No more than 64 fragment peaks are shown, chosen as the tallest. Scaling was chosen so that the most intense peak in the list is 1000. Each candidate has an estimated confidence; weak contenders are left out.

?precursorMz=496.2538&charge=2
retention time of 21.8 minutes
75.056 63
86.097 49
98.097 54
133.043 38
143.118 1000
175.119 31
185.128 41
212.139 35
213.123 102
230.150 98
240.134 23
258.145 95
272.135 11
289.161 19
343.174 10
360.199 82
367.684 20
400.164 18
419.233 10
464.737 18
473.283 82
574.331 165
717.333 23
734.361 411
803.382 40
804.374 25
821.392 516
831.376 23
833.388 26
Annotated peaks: y1 +R at 175.119, y2 +N at 289.161, y3 +A at 360.199, y4 +I at 473.283, y5 +T at 574.331, y6 +C(+57.02) at 734.361, y6(2+) at 367.684, y7 +S at 821.392, b2 +(+57.02)-IS at 258.145, y2-17 at 272.135, y3-17 at 343.174, y6-17 at 717.333, y7-18 at 803.382, y7-17 at 804.374, b2-18 at 240.134, b3-18 at 400.164, a1 at 143.118, a2 at 230.150, int IA at 185.128, imm(L/I) at 86.097, imm(C(cam)) at 133.043
Call: (+57.02)-ISC(+57.02)TIANR, probability 85%
Calculated mass: 990.4917 Da | Matched intensity: 89% | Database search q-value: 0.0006 | From protein: Fibronectin (FN1, P02751) | Species: Homo sapiens | Observed mass: 990.493 Da

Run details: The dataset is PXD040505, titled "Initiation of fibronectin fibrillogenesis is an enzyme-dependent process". Sample organism: Homo sapiens. Peptides were generated by digestion with trypsin. Fragmented by HCD.